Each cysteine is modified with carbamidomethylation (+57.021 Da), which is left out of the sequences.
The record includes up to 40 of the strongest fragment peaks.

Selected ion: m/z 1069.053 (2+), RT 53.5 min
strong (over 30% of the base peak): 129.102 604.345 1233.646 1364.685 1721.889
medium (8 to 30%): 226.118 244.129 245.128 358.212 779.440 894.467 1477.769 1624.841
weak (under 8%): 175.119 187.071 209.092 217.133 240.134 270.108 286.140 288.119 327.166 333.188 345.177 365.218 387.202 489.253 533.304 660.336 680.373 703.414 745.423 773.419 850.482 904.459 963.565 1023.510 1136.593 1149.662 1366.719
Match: ATDKPFLMPIEDVFSITGR
Assignment confidence: 99%
Lower-ranked matches: none
PTMs: none | Calculated mass: 2136.0925 Da | Intensity explained: 74% | Protein match: Elongation factor Tu (tuf, A0A2G9IHV0) | Organism: Prevotella intermedia | Precursor neutral mass: 2136.091 Da | Residues the ladder does not order: A1-D3, S15-I16, T17-G18
Marked peaks: 175.119: y1, 333.188: y3, 533.304: y5, 680.373: y6, 779.440: y7, 894.467: y8, 1023.510: y9, 1136.593: y10, 1233.646: y11, 1364.685: y12, 1477.769: y13, 1624.841: y14, 1721.889: y15, 288.119: b3, 660.336: b6, 773.419: b7, 904.459: b8, 270.108: b3-H2O, 745.423: a7, 217.133: int(PF-CO), 244.129: int(DK), 245.128: int(PF), 327.166: int(TDK-H2O), 345.177: int(TDK), 358.212: int(PFL), 489.253: int(PFLM)
Probable co-eluting peptide: DAVEATNANTSVIFVPAAFAK, charge 2, m/z 1068.55; its peaks: 187.071: b2, 286.140: b3, 365.218: y3, 604.345: y6, 703.414: y7, 850.482: y8, 963.565: y9, 1149.662: y11

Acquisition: The sample is from Prevotella intermedia ATCC 25611 = DSM 20706. Experimental condition: strain: ATCC 25611; medium: brain-heart infusion and tryptic soy broth with hemin, vitamin K and cysteine; time: 24 h growth. The proteins underwent trypsin digestion. Instrument for these spectra: Orbitrap Fusion Lumos.